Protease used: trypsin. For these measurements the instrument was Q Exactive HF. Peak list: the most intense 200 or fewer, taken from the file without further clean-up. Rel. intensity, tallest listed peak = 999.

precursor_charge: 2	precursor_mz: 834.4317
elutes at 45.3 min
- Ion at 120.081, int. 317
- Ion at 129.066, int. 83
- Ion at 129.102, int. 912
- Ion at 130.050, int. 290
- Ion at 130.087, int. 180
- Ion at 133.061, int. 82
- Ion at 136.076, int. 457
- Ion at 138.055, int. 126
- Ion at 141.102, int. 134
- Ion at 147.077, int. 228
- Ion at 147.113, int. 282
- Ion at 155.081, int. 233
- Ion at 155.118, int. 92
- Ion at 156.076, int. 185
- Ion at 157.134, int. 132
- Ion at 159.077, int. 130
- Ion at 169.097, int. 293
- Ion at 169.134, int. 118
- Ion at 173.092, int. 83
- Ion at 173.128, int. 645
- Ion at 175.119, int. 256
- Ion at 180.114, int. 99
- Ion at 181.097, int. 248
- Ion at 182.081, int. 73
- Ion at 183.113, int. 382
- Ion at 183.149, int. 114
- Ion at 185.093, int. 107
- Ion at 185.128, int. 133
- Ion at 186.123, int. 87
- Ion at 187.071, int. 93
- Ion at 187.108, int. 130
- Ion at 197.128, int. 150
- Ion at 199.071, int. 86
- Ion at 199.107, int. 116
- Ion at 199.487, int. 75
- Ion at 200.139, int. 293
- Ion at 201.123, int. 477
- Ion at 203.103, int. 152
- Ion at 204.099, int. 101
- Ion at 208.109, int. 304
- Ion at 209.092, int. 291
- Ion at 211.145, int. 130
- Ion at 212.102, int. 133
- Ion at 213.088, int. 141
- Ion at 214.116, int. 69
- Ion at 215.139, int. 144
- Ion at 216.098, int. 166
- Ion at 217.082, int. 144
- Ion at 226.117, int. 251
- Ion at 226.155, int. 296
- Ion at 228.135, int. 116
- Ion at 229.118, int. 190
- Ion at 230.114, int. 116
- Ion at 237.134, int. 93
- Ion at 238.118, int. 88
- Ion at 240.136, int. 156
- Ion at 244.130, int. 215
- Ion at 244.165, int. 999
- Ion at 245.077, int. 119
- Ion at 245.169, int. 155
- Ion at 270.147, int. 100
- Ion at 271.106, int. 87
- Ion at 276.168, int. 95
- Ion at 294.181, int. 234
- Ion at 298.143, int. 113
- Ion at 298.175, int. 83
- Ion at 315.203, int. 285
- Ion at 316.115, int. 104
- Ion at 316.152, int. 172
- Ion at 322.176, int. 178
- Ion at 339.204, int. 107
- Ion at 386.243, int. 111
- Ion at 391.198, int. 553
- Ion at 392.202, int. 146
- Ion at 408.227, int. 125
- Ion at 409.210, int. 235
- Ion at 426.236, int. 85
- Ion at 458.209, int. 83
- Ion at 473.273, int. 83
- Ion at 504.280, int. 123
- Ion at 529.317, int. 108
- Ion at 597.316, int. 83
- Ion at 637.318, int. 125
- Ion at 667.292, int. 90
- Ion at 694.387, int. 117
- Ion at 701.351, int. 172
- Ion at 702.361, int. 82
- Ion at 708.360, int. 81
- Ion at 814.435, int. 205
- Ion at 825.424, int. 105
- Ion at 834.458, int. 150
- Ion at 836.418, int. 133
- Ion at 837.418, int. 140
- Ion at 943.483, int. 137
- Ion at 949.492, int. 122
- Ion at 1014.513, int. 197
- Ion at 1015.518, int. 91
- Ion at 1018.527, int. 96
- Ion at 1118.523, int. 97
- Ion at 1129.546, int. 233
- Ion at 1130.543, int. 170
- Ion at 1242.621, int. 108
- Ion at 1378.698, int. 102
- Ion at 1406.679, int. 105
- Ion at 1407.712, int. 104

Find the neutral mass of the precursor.
M = (m/z − 1.00728) × 2 = 1666.849 Da.

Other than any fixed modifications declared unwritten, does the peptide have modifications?
No, none.

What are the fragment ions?
147.113,y1 +K
244.165,y2 +P
315.203,y3 +A
386.243,y4 +A
473.273,y5 +S
701.351,y7 +NN
814.435,y8 +I
943.483,y9 +E
1014.513,y10 +A
1129.546,y11 +D
1242.621,y12 +L
226.117,b2 +QP
339.204,b3 +L
426.236,b4 +S
129.102,y1-H2O
130.087,y1-NH3
226.155,y2-H2O
298.175,y3-NH3
208.109,b2-H2O
209.092,b2-NH3
322.176,b3-NH3
408.227,b4-H2O
409.210,b4-NH3
637.318,b6-NH3
708.360,b7-NH3
836.418,b8-H2O
949.492,b9-H2O
1406.679,b14-H2O
825.424,p-H2O(2+)
212.102,internal SAA-H2O
230.114,internal SAA
240.136,internal AAP
316.115,internal DAE
316.152,internal SLD
245.169,y2 13C
702.361,y7 13C
837.418,b8-H2O 13C
1015.518,y10 13C
1130.543,y11 13C

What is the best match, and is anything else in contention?
  QPLSLDAEINNSAAPK	almost certain

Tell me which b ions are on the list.
b2, b3 and b4.

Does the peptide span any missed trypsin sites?
It has none.

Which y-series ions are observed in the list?
y1, y2, y3, y4, y5, y7, y8, y9, y10, y11 and y12.